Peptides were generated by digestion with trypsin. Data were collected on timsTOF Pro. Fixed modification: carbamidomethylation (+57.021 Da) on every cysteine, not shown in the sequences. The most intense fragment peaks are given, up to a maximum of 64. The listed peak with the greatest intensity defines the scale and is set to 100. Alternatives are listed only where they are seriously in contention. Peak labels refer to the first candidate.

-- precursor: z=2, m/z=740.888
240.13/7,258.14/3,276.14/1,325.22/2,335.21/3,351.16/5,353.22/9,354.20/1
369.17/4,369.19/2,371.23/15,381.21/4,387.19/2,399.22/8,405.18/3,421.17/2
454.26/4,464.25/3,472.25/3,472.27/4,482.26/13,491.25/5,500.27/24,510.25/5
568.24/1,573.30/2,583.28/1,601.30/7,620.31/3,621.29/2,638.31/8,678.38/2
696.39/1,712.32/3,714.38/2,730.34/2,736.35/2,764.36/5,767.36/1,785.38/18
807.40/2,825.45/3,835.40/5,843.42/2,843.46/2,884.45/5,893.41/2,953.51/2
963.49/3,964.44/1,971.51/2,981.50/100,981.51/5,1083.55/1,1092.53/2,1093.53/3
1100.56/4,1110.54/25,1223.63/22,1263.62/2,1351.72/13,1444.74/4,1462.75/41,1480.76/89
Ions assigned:
ion	m/z
y3	381.21
y4	510.25
y5	638.31
y6	785.38
y7	884.45
y8	981.50
y8²⁺	491.25
y9	1110.54
y10	1223.63
y11	1351.72
b2	258.14
b3	371.23
b4	500.27
b6	696.39
b7	843.46
b8	971.51
b9	1100.56
b10	1263.62
y5-NH3	621.29
y8-H2O	963.49
y9-H2O	1092.53
b2-H2O	240.13
b3-H2O	353.22
b3-NH3	354.20
b4-H2O	482.26
b6-H2O	678.38
b7-H2O	825.45
b8-H2O	953.51
a4	472.27
prec	1480.76
internal FQE	405.18
internal QEY	421.17
internal PVFQ	472.25
internal FQEY	568.24
internal PVFQE	601.30
internal PVFQEY	764.36
y9-H2O+i	1093.53
Possible sequences:
* EKLEPVFQEYAK - almost certain, 99%
Chemical formula: C69H105N15O21; Backbone bonds with an ion: 10 of 11; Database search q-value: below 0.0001; Observed mass: 1479.761 Da; Order not fixed by the main ion series: A11-K12